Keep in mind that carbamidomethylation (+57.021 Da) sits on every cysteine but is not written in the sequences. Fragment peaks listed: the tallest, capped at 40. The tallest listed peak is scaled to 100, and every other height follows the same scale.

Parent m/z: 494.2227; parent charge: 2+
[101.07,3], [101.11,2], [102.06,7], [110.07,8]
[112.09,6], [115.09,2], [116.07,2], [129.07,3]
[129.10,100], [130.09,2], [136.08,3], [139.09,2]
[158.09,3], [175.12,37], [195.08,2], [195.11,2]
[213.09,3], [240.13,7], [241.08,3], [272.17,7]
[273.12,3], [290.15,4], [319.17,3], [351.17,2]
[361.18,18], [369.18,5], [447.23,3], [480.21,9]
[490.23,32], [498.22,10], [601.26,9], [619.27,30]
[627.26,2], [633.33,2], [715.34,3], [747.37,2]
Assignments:
101.07  imm Q
101.11  imm K
102.06  imm E
112.09  imm R-NH3
158.09  y1-NH3
175.12  y1
213.09  a2
241.08  b2
273.12  y2-NH3
290.15  y2
351.17  b3-H2O
361.18  y3
369.18  b3
480.21  b4-H2O
490.23  y4
498.22  b4
601.26  y5-H2O
619.27  y5
747.37  y6
Leading candidate: [Gln->pyro-Glu]-QEKEEADR
Match confidence: 99%
Other candidates: none found
PTMs: cyclisation to pyroglutamate on the N-terminus
Molecular formula: C39H62N12O18
Intensity explained: 55%
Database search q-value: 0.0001
Organism: Homo sapiens
Observed mass: 986.431 Da
Order not fixed by the main ion series: Q1-E2

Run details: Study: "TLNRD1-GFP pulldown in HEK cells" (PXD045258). Sample source (organism): Homo sapiens. Recorded for this sample: strain: HEK293T; material: cell lysate; genotype: transient expression of GFP-TLNRD1; treatment: GFP-TLNRD1 bait; medium: DMEM with 10% fetal bovine serum; extract: GFP-Trap pulldown. The protein sample was treated with trypsin for digestion. Peptides were fragmented with HCD and the spectra were recorded on Orbitrap Fusion Lumos.